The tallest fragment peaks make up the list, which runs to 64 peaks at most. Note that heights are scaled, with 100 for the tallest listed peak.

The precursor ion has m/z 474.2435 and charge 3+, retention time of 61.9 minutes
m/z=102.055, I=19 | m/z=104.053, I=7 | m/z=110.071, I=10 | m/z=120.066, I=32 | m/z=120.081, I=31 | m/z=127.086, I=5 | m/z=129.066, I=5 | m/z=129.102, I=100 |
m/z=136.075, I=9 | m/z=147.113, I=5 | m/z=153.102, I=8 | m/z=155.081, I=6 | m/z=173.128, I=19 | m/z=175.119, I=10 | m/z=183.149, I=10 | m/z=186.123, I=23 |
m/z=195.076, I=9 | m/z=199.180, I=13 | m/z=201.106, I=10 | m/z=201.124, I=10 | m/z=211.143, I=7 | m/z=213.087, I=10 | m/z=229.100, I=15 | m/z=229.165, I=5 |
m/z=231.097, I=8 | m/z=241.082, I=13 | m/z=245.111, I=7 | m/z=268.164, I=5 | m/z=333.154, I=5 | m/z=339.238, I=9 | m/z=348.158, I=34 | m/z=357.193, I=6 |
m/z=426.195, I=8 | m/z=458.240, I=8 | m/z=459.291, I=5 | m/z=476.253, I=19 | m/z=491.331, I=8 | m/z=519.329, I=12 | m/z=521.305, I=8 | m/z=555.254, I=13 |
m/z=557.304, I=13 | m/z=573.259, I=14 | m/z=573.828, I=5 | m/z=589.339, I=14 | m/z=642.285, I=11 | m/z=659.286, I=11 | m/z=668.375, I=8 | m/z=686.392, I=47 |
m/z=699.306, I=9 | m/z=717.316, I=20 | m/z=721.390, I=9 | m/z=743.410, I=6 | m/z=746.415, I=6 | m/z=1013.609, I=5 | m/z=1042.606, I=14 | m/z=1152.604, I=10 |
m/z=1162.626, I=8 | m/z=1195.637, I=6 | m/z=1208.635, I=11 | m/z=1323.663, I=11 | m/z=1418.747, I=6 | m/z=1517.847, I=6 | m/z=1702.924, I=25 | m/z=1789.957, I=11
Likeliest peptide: EEGKFSGPLKPMT 99%
PTMs: none
Chemical formula: C63H101N15O20S
Precursor error: +1.3 ppm
Source protein: Cadherin-17 (Cdh17, Q9R100)
Protein positions: 22-34
Species: Mus musculus
Precursor neutral mass: 1419.709 Da
Residues whose order the peaks leave open: G3-S6, P11-M12
Peak labels: 120.066 -> y1, 348.158 -> y3, 476.253 -> y4, 589.339 -> y5, 686.392 -> y6, 743.410 -> y7, 1162.626 -> y11, 458.240 -> y4-18, 668.375 -> y6-18, 241.082 -> b2-18, 426.195 -> b4-18, 717.316 -> b7-18, 1152.604 -> b11-18, 102.055 -> a1, 231.097 -> a2, 268.164 -> internal GPL, 339.238 -> internal PLK, 357.193 -> internal KPM, 104.053 -> imm M, 120.081 -> imm F

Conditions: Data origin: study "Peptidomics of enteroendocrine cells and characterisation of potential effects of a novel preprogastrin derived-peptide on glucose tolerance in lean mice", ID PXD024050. Material from Mus musculus was analysed. These are peptides measured without any protease digest. Which instrument? Q Exactive.